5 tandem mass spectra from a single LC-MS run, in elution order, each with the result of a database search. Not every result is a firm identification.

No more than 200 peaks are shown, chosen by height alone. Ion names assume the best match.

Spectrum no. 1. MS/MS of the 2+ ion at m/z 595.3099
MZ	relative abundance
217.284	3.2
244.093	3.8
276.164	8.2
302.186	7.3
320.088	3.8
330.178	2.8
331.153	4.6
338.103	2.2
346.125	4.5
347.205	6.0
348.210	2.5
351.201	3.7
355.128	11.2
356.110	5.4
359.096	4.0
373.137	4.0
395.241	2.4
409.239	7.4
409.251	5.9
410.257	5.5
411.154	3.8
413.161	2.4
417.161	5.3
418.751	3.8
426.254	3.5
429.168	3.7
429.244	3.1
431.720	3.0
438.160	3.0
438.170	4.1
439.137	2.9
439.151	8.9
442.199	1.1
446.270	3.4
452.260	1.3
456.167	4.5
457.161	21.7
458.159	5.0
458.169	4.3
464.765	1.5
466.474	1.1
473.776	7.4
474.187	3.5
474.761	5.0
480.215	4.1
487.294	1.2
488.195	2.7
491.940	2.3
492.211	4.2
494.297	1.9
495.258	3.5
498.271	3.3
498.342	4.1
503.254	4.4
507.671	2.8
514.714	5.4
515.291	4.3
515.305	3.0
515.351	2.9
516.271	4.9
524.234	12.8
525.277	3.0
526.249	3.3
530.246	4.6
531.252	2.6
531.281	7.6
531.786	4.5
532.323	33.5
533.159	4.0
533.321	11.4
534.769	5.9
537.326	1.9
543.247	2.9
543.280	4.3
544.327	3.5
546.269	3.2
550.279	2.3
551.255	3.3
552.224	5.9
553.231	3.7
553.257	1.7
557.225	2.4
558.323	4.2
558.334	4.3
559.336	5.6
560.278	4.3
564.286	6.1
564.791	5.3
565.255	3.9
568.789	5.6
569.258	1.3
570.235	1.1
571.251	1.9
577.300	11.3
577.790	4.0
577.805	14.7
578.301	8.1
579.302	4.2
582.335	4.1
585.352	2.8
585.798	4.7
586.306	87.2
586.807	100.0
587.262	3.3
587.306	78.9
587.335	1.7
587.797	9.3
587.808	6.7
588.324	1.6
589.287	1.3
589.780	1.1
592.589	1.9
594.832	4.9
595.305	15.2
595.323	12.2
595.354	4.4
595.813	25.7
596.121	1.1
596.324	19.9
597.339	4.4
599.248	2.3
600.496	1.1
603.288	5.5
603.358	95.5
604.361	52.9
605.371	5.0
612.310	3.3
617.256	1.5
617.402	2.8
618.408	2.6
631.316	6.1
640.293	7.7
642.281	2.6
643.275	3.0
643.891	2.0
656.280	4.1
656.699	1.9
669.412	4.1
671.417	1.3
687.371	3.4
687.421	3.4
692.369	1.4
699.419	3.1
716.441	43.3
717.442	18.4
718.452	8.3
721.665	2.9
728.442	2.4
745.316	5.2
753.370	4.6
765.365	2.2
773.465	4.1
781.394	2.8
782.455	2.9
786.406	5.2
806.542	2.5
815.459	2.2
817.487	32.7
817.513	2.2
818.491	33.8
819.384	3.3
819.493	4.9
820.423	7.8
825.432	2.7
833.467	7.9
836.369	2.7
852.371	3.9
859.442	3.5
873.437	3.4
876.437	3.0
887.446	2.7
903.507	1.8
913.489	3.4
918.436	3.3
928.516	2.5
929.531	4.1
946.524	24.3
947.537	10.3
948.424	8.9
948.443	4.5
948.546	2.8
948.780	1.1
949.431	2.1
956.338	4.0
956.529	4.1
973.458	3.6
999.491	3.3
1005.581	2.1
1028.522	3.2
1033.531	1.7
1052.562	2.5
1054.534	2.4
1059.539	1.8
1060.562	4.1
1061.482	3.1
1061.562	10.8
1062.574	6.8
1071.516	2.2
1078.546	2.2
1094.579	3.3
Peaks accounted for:
276.164  y2
347.205  y3
532.323  y4
603.358  y5
302.186  y5++
716.441  y6
817.487  y7
409.251  y7++
946.524  y8
473.776  y8++
1061.562  y9
531.281  y9++
244.093  b2
373.137  b3
474.187  b4
587.262  b5
330.178  y3-NH3
515.291  y4-NH3
585.352  y5-H2O
699.419  y6-NH3
928.516  y8-H2O
464.765  y8-H2O++
355.128  b3-H2O
356.110  b3-NH3
456.167  b4-H2O
457.161  b4-NH3
569.258  b5-H2O
570.235  b5-NH3
640.293  b6-H2O
586.306  prec-H2O++
586.807  prec-NH3++
346.125  int DET
429.244  int AK(+57.02)AT
348.210  y3 M+1
458.169  b4-NH3 M+1
531.786  y9++ M+1
533.321  y4 M+1
587.306  prec-NH3++ M+1
587.808  prec-NH3++ M+2
604.361  y5 M+1
717.442  y6 M+1
718.452  y6 M+2
818.491  y7 M+1
819.493  y7 M+2
1062.574  y9 M+1
Match: QDETIAK(+57.02)ATR (prob. 75%)

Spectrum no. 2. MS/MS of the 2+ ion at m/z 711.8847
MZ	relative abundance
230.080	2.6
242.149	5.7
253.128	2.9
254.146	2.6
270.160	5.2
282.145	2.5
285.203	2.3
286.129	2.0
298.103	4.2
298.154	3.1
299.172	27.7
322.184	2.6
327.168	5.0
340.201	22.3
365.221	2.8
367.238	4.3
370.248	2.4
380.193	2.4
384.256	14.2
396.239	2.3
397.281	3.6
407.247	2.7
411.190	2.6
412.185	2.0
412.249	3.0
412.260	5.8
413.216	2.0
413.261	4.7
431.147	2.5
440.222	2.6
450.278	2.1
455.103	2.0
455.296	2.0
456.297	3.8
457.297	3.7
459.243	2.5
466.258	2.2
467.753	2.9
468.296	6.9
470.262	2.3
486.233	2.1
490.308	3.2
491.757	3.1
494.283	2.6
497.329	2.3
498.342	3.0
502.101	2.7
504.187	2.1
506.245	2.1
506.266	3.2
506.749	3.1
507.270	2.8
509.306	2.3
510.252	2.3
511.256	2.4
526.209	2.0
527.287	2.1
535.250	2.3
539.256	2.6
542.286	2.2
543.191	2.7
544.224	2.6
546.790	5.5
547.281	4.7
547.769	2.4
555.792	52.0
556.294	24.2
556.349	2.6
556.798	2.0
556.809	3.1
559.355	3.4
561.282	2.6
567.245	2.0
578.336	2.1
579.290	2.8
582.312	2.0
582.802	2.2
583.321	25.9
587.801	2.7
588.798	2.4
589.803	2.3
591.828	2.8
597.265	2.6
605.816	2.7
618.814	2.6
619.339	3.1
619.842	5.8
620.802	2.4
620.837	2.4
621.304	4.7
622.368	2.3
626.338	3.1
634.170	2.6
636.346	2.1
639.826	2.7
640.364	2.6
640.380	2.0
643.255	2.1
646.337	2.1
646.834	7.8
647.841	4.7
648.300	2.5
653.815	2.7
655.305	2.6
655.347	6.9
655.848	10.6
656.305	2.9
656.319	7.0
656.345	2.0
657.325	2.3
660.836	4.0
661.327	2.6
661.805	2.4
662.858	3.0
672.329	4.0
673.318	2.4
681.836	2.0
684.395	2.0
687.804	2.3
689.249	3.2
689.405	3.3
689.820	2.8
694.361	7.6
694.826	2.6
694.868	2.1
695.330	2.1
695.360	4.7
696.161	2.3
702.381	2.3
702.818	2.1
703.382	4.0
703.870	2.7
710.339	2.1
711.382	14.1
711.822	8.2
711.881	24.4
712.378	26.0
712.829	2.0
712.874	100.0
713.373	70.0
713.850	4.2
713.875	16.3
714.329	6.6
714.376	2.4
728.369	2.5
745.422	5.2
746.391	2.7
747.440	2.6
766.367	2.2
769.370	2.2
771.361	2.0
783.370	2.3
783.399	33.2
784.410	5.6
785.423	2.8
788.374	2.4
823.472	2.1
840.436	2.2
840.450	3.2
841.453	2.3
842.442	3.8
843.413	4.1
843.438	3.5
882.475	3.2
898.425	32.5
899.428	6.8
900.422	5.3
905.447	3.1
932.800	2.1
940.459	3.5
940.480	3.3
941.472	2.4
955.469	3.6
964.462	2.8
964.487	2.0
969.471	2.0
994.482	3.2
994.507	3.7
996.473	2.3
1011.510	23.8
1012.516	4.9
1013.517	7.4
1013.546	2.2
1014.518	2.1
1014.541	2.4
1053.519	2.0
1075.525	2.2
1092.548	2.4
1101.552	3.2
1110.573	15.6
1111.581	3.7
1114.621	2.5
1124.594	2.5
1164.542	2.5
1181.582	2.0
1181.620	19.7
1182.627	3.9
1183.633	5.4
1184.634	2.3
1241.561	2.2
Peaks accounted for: none made
Match: no reliable match

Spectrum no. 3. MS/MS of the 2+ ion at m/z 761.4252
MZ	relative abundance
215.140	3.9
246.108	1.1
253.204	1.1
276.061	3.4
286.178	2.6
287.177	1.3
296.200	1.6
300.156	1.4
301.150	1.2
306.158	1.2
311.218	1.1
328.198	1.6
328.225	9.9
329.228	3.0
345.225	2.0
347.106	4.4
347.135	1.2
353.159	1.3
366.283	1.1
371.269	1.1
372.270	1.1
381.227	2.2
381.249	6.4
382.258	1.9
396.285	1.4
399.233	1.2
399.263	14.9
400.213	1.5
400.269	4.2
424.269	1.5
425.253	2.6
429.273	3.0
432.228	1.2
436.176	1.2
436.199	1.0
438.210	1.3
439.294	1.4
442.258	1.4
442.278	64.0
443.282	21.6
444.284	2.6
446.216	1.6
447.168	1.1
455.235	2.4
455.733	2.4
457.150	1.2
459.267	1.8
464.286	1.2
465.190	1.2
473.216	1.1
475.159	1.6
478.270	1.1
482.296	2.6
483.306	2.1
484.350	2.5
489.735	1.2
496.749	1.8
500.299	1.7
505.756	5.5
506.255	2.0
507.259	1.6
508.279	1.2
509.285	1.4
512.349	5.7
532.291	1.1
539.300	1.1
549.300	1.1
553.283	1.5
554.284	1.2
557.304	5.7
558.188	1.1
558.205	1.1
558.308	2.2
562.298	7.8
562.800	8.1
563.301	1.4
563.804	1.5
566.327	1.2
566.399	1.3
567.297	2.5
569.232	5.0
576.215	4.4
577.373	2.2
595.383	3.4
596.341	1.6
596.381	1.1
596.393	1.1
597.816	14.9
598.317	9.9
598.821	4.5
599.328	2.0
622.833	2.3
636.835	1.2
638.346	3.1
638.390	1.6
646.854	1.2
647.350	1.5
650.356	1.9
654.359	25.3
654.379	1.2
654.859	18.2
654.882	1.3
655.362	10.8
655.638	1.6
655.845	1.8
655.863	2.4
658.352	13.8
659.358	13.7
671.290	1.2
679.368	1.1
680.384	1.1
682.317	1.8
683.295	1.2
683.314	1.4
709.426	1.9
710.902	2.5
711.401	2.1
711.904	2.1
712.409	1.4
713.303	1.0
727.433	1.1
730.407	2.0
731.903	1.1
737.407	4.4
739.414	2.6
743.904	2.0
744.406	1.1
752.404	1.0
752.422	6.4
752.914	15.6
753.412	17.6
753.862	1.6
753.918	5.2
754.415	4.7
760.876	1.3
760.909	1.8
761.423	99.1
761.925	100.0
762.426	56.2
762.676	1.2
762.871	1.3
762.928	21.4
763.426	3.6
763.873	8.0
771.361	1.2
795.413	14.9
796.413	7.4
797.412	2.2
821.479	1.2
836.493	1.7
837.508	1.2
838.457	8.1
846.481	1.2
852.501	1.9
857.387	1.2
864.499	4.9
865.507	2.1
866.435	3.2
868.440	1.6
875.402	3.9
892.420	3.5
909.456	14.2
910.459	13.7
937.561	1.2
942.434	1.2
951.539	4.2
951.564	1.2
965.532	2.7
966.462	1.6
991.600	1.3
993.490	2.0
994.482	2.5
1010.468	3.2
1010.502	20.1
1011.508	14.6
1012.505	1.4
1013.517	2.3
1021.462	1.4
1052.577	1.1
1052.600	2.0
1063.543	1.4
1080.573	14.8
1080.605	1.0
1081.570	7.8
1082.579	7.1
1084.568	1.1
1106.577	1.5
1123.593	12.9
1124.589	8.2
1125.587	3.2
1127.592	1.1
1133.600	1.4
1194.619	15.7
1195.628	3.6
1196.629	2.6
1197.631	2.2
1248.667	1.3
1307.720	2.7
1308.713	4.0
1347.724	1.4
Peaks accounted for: none made
Match: no reliable match

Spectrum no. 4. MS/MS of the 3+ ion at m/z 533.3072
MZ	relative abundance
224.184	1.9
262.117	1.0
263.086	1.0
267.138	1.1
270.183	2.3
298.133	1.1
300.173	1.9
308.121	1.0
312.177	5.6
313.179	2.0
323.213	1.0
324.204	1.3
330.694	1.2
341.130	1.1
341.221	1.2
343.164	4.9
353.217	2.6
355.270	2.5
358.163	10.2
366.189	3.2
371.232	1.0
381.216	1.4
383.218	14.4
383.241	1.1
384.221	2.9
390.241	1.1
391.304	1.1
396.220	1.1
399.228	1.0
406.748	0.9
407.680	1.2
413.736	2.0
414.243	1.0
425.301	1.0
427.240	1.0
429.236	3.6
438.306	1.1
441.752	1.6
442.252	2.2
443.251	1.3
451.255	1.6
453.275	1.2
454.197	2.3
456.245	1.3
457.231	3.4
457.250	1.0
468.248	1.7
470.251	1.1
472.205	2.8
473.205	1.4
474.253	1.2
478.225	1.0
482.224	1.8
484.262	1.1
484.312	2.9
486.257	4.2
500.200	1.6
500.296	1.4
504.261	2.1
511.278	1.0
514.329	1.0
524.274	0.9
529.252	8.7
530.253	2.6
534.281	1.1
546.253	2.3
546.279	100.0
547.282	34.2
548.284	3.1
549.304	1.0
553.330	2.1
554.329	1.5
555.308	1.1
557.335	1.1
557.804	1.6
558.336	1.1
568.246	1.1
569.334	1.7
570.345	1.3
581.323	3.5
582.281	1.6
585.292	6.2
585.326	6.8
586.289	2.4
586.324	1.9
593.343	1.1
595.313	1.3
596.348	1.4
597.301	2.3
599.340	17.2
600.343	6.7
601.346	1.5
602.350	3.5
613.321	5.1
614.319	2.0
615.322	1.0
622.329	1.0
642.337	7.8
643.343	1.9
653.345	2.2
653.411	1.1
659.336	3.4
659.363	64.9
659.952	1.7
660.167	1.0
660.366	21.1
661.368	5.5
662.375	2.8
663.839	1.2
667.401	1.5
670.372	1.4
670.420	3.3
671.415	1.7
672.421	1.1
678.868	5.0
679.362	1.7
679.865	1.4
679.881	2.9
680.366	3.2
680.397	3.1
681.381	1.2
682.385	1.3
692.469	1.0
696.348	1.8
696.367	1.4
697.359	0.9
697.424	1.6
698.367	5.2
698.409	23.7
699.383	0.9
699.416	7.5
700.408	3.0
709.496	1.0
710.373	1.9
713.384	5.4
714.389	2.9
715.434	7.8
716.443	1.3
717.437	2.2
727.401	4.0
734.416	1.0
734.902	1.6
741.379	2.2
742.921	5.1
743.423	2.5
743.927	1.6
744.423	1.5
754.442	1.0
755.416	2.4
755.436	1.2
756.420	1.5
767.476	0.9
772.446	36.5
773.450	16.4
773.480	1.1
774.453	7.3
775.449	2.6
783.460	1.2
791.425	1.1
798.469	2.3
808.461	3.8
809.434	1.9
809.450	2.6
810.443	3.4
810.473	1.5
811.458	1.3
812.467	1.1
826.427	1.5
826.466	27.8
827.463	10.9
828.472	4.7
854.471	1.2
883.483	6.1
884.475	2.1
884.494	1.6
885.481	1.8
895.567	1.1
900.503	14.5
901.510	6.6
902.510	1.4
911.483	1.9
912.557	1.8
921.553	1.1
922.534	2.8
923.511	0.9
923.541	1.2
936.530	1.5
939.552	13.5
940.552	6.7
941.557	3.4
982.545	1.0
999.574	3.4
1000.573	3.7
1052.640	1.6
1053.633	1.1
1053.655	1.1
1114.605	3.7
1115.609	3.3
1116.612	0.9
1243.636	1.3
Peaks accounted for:
312.177  y2
383.218  y3
546.279  y4
659.363  y5
772.446  y6
900.503  y7
999.574  y8
500.296  y8++
1114.605  y9
557.804  y9++
1243.636  y10
622.329  y10++
678.868  y11++
742.921  y12++
355.270  b3
484.312  b4
599.340  b5
300.173  b5++
698.409  b6
826.466  b7
413.736  b7++
939.552  b8
1052.640  b9
366.189  y3-NH3
529.252  y4-NH3
642.337  y5-NH3
755.416  y6-NH3
883.483  y7-NH3
982.545  y8-NH3
613.321  y10-H2O++
581.323  b5-H2O
680.397  b6-H2O
681.381  b6-NH3
808.461  b7-H2O
809.434  b7-NH3
922.534  b8-NH3
798.469  a7
341.221  int VQL
358.163  int LT(+27.99)D
390.241  int LIY
456.245  int DVQL
457.231  int LT(+27.99)DV
472.205  int T(+27.99)DVQ
486.257  int KLT(+27.99)D
313.179  y2 M+1
384.221  y3 M+1
473.205  int T(+27.99)DVQ M+1
530.253  y4-NH3 M+1
547.282  y4 M+1
548.284  y4 M+2
600.343  b5 M+1
601.346  b5 M+2
643.343  y5-NH3 M+1
660.366  y5 M+1
661.368  y5 M+2
662.375  y5 M+3
699.416  b6 M+1
743.423  y12++ M+1
743.927  y12++ M+2
744.423  y12++ M+3
756.420  y6-NH3 M+1
773.450  y6 M+1
774.453  y6 M+2
775.449  y6 M+3
827.463  b7 M+1
828.472  b7 M+2
884.494  y7-NH3 M+1
901.510  y7 M+1
902.510  y7 M+2
923.541  b8-NH3 M+1
940.552  b8 M+1
941.557  b8 M+2
1000.573  y8 M+1
1115.609  y9 M+1
1116.612  y9 M+2
Match: LKLT(+27.99)DVQLIYAHR (prob. 90%)
Formula: C73H120N20O20 | Matched intensity: 73% | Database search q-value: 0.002

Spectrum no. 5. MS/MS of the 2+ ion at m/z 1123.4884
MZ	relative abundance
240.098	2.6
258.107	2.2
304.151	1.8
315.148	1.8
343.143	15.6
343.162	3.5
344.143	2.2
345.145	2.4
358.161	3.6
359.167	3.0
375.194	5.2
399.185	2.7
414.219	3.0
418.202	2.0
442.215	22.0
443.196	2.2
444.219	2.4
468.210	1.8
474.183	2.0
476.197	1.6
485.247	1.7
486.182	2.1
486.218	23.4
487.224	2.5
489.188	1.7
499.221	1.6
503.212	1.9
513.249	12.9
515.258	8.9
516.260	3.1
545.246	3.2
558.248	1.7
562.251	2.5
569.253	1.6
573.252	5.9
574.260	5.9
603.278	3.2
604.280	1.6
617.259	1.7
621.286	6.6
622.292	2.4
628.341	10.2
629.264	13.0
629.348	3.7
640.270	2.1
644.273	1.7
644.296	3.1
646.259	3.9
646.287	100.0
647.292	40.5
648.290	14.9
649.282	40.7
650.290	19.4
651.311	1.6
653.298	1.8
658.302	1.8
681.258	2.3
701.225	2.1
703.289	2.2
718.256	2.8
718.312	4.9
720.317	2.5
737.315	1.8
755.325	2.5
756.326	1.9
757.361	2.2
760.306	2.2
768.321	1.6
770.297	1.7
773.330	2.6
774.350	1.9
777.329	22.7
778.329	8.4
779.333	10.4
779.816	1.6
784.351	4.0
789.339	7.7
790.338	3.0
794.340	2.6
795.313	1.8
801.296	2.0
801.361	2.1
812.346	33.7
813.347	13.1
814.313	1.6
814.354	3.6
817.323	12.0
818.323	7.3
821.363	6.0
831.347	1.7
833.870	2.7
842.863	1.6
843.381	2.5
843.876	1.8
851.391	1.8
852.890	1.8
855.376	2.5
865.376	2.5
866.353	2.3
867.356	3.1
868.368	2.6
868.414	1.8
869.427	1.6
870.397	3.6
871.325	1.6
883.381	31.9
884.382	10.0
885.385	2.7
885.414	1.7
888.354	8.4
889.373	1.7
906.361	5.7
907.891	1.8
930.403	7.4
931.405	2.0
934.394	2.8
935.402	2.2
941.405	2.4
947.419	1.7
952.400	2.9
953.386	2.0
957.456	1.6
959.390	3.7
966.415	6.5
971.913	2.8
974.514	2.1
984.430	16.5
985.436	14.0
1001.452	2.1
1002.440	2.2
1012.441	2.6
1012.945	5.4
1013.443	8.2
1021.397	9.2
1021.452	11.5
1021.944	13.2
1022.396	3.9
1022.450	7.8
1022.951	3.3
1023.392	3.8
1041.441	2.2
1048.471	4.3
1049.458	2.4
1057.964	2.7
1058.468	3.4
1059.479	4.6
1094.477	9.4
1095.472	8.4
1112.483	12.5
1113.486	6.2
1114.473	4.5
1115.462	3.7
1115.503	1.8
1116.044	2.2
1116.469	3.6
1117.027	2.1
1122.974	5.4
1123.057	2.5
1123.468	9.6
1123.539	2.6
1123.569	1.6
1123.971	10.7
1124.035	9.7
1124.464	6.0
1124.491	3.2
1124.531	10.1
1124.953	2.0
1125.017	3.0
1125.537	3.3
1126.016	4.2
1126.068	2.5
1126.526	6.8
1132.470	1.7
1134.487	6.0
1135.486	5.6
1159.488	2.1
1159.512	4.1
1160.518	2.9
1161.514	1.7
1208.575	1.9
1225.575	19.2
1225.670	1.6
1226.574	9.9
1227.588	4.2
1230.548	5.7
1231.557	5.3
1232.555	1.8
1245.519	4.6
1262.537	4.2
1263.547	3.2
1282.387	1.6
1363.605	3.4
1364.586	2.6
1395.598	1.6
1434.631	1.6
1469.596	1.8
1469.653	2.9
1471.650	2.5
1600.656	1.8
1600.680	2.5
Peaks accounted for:
304.151  y3
646.287  y6
777.329  y7
906.361  y8
1021.397  y9
1134.487  y10
1262.537  y11
1363.605  y12
1434.631  y13
358.161  b3
486.218  b4
649.282  b5
812.346  b6
883.381  b7
984.430  b8
1112.483  b9
1225.575  b10
1469.653  b12
1600.680  b13
629.264  y6-NH3
760.306  y7-NH3
888.354  y8-H2O
1245.519  y11-NH3
468.210  b4-H2O
794.340  b6-H2O
795.313  b6-NH3
865.376  b7-H2O
866.353  b7-NH3
966.415  b8-H2O
1094.477  b9-H2O
621.286  a5
784.351  a6
1114.473  prec-H2O++
240.098  int EQ-H2O
258.107  int EQ
343.143  int PMN
442.215  int PMNV
474.183  int MPMN
489.188  int EMPM
499.221  int YYAT
513.249  int PMNVA
344.143  int PMN M+1
487.224  b4 M+1
622.292  a5 M+1
647.292  y6 M+1
648.290  y6 M+2
650.290  b5 M+1
778.329  y7 M+1
813.347  b6 M+1
814.354  b6 M+2
884.382  b7 M+1
885.385  b7 M+2
985.436  b8 M+1
1022.396  y9 M+1
1023.392  y9 M+2
1095.472  b9-H2O M+1
1113.486  b9 M+1
1135.486  y10 M+1
1226.574  b10 M+1
1227.588  b10 M+2
1263.547  y11 M+1
Match: DIEQYYATQIDEMPMNVAD (prob. 99%)
Formula: C96H144N22O36S2 | Matched intensity: 58% | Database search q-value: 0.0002 | Termini: one end was not made by the enzyme

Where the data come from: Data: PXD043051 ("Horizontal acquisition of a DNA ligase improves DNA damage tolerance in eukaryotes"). Origin (species): Adineta vaga. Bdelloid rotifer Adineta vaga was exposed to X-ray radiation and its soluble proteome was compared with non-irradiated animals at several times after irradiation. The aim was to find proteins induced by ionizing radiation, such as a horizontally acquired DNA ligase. Recorded for this sample: material: whole animal soluble protein extract. Enzyme: trypsin. Data acquired on timsTOF Pro.